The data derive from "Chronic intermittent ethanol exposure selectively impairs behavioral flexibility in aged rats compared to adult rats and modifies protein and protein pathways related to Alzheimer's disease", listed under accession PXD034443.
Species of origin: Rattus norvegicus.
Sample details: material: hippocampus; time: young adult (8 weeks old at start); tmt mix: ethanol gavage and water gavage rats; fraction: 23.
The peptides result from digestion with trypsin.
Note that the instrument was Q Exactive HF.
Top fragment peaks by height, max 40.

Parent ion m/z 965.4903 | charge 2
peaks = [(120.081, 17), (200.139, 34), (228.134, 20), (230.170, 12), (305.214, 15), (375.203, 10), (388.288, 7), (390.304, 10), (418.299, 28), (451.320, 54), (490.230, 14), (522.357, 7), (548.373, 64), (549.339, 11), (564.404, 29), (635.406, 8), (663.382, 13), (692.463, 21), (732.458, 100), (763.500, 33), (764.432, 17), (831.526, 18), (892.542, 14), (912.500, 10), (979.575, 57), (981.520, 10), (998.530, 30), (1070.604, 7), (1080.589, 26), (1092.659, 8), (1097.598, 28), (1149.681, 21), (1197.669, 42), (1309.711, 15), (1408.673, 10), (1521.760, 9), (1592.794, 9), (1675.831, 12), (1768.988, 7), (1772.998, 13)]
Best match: NLFDMC[Carbamidomethyl]GISEAQLK[TMTpro], 99%
Modified residues: carbamidomethylation on C6 and a TMTpro tag on K14
Molecular formula: C77[13C]7H137N19[15N]2O26S2
Matched intensity: 42%
Cleavages seen: 12 of 13
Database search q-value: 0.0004
Order taken from the database: N1-L2
Fragment ions: y6 979.575, y1 451.320, a2 200.139, y4 763.500, y2 564.404, y8 1149.681, y3 692.463, b2 228.134, immonium F 120.081, tag ion 305.214, y9 1309.711, y5 892.542, b4 490.230, b3 375.203, y7 1092.659